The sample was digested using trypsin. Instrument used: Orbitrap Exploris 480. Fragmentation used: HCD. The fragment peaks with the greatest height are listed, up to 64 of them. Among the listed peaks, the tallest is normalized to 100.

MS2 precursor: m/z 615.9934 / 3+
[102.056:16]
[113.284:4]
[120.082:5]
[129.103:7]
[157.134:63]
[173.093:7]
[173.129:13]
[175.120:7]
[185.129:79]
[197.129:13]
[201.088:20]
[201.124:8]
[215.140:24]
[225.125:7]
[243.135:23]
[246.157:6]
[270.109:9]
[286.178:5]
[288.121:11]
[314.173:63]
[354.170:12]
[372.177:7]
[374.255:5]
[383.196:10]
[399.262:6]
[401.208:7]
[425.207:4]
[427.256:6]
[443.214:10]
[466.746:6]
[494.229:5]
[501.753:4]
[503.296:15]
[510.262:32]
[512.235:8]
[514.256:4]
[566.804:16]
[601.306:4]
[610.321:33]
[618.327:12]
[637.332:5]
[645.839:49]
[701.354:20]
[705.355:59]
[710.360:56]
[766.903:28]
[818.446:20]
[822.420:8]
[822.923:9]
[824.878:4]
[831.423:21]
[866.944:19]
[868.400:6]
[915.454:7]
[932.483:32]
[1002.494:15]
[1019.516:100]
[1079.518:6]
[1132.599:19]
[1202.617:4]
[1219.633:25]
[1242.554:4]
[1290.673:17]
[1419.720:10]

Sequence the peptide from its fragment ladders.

Precursor record: m/z 615.9934 | charge 3+ | neutral mass 1844.958 Da.

The y series goes from the C-terminus, and its starting value is water plus a proton (19.018):
y1 175.120: +156.102 = R
y2 246.157: +71.037 = A
y3 374.255: +128.098 = K
y4 503.296: +129.041 = E
y5 618.327: +115.031 = D
y6 705.355: +87.028 = S
y7 818.446: +113.091 = L/I
y8 932.483: +114.037 = N
y9 1019.516: +87.033 = S
y10 1132.599: +113.083 = L/I
y11 1219.633: +87.034 = S
y12 1290.673: +71.040 = A
y13 1419.720: +129.047 = E
Intact peptide (MH+) less the final y ion: 426.25 = a gap that this step does not resolve

Stepping through the b ions from the N-terminus, beginning from a proton (1.007):
b2 185.129: +184.122 = perhaps A + L/I (order unknown)
b3 314.173: +129.044 = E
b4 427.256: +113.083 = L/I

From these steps alone: <gap 184.122>ELEASLSNLSDEKAR. Read L as L or I.

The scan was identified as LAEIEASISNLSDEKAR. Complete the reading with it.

184.122 Da is LA, whose residues add up to 184.121.
Whole peptide: calculated 1844.948 Da, measured 1844.958.

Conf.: 99%
Peak labels: 175.120 (y1); 246.157 (y2); 374.255 (y3); 503.296 (y4); 618.327 (y5); 705.355 (y6); 818.446 (y7); 932.483 (y8); 466.746 (y8++); 1019.516 (y9); 510.262 (y9++); 1132.599 (y10); 566.804 (y10++); 1219.633 (y11); 610.321 (y11++); 1290.673 (y12); 645.839 (y12++); 1419.720 (y13); 710.360 (y13++); 766.903 (y14++); 831.423 (y15++); 866.944 (y16++); 185.129 (b2); 314.173 (b3); 427.256 (b4); 401.208 (y7-NH3++); 915.454 (y8-NH3); 1002.494 (y9-NH3); 501.753 (y9-NH3++); 1202.617 (y11-NH3); 637.332 (y12-NH3++); 701.354 (y13-H2O++); 822.420 (y15-H2O++); 157.134 (a2); 286.178 (a3); 399.262 (a4); 173.093 (int(AE-CO)); 173.129 (int(SI-CO)); 201.088 (int(AE)); 201.124 (int(SI)); 215.140 (int(EI-CO)); 225.125 (int(EI-H2O)); 243.135 (int(EI)); 270.109 (int(EAS-H2O)); 288.121 (int(EAS)); 354.170 (int(EIE-H2O)); 372.177 (int(EIE)); 443.214 (int(AEIE)); 102.056 (Imm-E); 822.923 (y15-H2O++ 13C)